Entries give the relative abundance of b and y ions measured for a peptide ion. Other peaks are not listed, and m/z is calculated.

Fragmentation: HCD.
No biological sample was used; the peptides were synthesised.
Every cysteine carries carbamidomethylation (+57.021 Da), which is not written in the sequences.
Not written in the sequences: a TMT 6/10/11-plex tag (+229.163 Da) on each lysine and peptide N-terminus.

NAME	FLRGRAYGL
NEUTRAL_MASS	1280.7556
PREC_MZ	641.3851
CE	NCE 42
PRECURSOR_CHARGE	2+
Mass|intensity|annotation
132.1019|287|y1
189.1234|537|y2
352.1867|150|y3
377.2386|999|b1
396.7274|112|y7^2+
430.2768|587|b5^2+
453.2694|100|y8^2+
465.7954|125|b6^2+
490.3227|500|b2
547.3270|262|b7^2+
575.8378|287|b8^2+
579.3250|162|y5
636.3464|524|y6
646.4238|162|b3
703.4453|312|b4
792.4475|100|y7
//

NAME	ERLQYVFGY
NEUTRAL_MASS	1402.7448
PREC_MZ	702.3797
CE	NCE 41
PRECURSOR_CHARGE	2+
Mass|intensity|annotation
182.0812|818|y1
239.1026|522|y2
359.2128|204|b1
378.7319|999|b4^2+
386.1711|68|y3
460.2636|976|b5^2+
509.7978|477|b6^2+
515.3139|295|b2
611.8427|68|b8^2+
628.3979|522|b3
756.4565|681|b4
919.5199|885|b5
1018.5883|318|b6
1045.5465|136|y8
1165.6567|45|b7
//

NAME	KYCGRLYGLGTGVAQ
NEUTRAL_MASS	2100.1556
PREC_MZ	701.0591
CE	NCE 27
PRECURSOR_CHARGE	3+
Mass|intensity|annotation
147.0764|260|y1
218.1135|260|y2
562.3260|10|b5^2+
596.3276|30|y12^2+
700.3997|999|b7^2+
728.9104|10|b8^2+
785.4525|40|b9^2+
813.9631|30|b10^2+
864.4870|40|b11^2+
892.9977|190|b12^2+
942.5319|350|b13^2+
978.0505|220|b14^2+
//

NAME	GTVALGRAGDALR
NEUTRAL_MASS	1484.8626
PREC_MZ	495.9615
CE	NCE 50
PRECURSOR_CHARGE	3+
Mass|intensity|annotation
175.1190|999|y1
287.1917|170|b1
288.2030|70|y2
359.2401|519|y3
388.2393|709|b2
442.7794|40|b7^2+
474.2671|40|y4
487.3078|669|b3
500.2883|10|y10^2+
506.8087|20|b9^2+
531.2885|90|y5
558.3448|519|b4
564.3221|290|b10^2+
602.3256|140|y6
671.4290|80|b5
728.4504|50|b6
1127.6371|10|b10
//

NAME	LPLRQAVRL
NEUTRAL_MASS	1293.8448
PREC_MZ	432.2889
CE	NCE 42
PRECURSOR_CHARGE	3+
Mass|intensity|annotation
132.1019|30|y1
288.2030|40|y2
343.2543|999|b1
355.2498|130|b4^2+
371.7378|20|y6^2+
387.2714|50|y3
419.2790|100|b5^2+
440.3070|70|b2
454.7976|130|b6^2+
458.3085|90|y4
476.8062|120|y8^2+
504.3318|80|b7^2+
553.3911|100|b3
586.3671|120|y5
//